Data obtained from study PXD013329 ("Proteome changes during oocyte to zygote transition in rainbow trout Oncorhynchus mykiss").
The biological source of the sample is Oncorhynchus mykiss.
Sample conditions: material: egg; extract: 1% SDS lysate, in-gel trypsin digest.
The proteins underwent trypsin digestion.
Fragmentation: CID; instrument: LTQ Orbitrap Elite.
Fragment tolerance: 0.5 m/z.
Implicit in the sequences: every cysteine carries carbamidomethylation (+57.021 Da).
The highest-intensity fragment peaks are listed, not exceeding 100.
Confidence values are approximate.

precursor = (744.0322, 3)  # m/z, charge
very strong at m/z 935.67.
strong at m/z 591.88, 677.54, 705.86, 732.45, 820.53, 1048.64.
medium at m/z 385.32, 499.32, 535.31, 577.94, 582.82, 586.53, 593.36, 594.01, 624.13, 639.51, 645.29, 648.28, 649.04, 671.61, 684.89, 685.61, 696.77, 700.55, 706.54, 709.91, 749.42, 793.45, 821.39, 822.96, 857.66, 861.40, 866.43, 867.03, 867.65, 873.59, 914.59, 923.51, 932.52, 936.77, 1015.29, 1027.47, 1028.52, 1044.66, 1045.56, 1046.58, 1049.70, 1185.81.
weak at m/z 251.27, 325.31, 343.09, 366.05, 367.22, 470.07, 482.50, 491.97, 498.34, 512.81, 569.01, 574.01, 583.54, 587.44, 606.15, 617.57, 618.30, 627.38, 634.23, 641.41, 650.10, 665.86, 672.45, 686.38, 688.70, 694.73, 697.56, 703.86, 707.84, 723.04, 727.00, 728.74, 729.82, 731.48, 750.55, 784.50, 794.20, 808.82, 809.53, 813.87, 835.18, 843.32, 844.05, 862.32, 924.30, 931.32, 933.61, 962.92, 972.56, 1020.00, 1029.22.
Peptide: LSCHFSQ(deam)AIHLDAYSNPLR
Confidence: 98%
Elemental formula: C98H148N28O30S
Precursor error: +5.0 ppm
Neutral mass: 2229.075 Da
Order not fixed by the main ion series: L1-C3, P17-R19
Annotated peaks:
385.32: y3
499.32: y4
586.53: y5
749.42: y6
820.53: y7
1048.64: y9
1185.81: y10
593.36: y10++
685.61: y12++
793.45: y14++
624.13: y16+++
498.34: b4
645.29: b5
732.45: b6
861.40: b7
932.52: b8
1045.56: b9
591.88: b10++
648.28: b11++
705.86: b12++
822.96: b14++
923.51: b16++
731.48: y6-H2O
627.38: b5-H2O
582.82: b10-H2O++
639.51: b11-H2O++
857.66: b15-H2O++
914.59: b16-H2O++ or b8-H2O
935.67: y16++ or y8
587.44: y5 M+1
750.55: y6 M+1
821.39: y7 M+1
862.32: b7 M+1
933.61: b8 M+1
1046.58: b9 M+1
1049.70: y9 M+1